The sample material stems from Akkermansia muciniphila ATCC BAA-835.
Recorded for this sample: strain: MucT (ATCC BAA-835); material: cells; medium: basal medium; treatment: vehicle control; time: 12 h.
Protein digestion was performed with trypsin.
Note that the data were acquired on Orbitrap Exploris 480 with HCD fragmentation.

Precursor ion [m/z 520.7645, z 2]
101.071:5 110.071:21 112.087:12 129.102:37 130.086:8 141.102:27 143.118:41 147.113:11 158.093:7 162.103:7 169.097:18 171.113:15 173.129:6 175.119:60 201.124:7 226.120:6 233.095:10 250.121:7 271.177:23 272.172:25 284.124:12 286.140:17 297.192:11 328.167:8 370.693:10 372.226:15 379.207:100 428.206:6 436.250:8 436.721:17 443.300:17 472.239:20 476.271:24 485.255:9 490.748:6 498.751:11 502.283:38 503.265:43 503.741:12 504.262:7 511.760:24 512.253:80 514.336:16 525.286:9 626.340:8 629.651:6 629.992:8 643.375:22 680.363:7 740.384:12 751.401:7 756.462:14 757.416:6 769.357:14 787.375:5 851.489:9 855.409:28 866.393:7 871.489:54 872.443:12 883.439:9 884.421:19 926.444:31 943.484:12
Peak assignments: 112.087 is imm. R-NH3, 141.102 is a2, 158.093 is y1-NH3, 169.097 is b2, 175.119 is y1, 272.172 is y2, 284.124 is b3, 370.693 is y6-NH3²⁺, 379.207 is y6²⁺, 428.206 is y7-NH3²⁺, 436.721 is y7²⁺, 472.239 is y8²⁺, 511.760 is prec-H2O²⁺, 512.253 is prec-NH3²⁺, 525.286 is y4-NH3, 626.340 is y5-NH3, 740.384 is y6-NH3, 769.357 is b7, 855.409 is y7-NH3, 926.444 is y8-NH3
What it could be:
* PADNTNRPR - high, 99%
Mass error: -1.4 ppm | Matched intensity: 45% | From protein: Cell divisionFtsK/SpoIIIE (Amuc_2076, B2UPB4) | Residues: 805-813 | Species: Akkermansia muciniphila | Termini: one end was not made by the enzyme | Order not fixed by the main ion series: N4-R7